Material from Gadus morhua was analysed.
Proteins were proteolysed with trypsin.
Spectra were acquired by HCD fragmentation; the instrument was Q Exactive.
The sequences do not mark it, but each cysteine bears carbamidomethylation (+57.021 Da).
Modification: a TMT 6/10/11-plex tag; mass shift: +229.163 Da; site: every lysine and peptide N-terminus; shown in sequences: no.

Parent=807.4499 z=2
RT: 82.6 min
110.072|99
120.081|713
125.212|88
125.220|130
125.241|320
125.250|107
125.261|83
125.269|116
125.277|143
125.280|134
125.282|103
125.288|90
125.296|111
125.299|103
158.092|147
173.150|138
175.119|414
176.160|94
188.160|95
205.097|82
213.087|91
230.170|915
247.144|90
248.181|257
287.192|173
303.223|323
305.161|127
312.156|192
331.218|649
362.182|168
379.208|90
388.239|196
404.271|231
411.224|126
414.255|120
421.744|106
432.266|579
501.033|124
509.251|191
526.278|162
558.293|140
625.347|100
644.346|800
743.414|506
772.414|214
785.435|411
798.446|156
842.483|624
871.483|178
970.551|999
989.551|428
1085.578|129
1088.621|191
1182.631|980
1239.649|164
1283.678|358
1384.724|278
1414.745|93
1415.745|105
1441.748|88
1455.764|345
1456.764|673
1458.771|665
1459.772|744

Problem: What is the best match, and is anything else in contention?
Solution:
1. TTPDVVFVFGFR (secure)

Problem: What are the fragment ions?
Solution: 175.119 (y1) | 379.208 (y3) | 526.278 (y4) | 625.347 (y5) | 772.414 (y6) | 871.483 (y7) | 970.551 (y8) | 1085.578 (y9) | 1182.631 (y10) | 1283.678 (y11) | 331.218 (b1) | 432.266 (b2) | 644.346 (b4) | 743.414 (b5) | 842.483 (b6) | 989.551 (b7) | 1088.621 (b8) | 158.092 (y1-17) | 305.161 (y2-17) | 362.182 (y3-17) | 509.251 (y4-17) | 414.255 (b2-18) | 303.223 (a1) | 404.271 (a2) | 798.446 (precursor-18(2+)) | 205.097 (int(FG)) | 213.087 (int(PD)) | 247.144 (int(VF)) | 312.156 (int(PDV)) | 411.224 (int(PDVV)) | 558.293 (int(PDVVF)) | 120.081 (Imm-F) | 230.170 (cleaved tag)

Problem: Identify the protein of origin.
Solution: 40S ribosomal protein S24 (rps24, A0A8C5AM15), residues 50 to 61.

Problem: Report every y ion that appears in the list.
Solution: y1, y3, y4, y5, y6, y7, y8, y9, y10 and y11.